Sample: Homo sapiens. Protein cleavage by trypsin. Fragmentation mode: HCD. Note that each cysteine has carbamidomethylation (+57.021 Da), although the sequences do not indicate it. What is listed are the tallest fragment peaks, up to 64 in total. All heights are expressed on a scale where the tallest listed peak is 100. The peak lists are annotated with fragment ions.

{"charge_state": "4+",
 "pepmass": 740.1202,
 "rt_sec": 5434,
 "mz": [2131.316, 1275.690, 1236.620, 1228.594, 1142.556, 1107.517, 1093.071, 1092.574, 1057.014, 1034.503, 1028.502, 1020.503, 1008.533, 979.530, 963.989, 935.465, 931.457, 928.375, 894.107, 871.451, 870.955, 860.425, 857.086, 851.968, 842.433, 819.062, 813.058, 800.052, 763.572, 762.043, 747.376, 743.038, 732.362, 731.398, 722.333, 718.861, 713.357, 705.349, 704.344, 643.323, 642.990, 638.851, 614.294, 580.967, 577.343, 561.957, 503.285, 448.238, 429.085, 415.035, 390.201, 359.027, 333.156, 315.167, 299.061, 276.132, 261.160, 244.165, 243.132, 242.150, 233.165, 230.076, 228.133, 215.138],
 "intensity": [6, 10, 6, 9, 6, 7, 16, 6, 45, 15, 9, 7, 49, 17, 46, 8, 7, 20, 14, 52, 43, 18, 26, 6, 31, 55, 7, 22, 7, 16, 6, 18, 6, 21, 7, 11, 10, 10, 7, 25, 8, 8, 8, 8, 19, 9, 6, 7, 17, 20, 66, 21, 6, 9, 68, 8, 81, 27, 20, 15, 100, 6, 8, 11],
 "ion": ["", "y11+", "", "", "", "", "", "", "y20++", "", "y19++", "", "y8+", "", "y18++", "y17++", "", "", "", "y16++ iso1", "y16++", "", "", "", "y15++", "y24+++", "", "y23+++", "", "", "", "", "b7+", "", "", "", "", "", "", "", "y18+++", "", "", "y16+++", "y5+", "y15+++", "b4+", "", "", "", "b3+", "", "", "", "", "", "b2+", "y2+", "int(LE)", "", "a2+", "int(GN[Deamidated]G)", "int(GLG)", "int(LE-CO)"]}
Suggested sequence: FLELGN[Deamidated]GLGEGEGPSSHPLGFHFPVHPK, 0.98
Mods: deamidation on N6
Formula: C137H197N35O39
Precursor mass error: +0.3 ppm
Bonds covered: 15 of 27
Residues the ladder does not order: F1-L2, N6-G7, P14-H17, P18-G20, F21-F23, P24-H26, P27-K28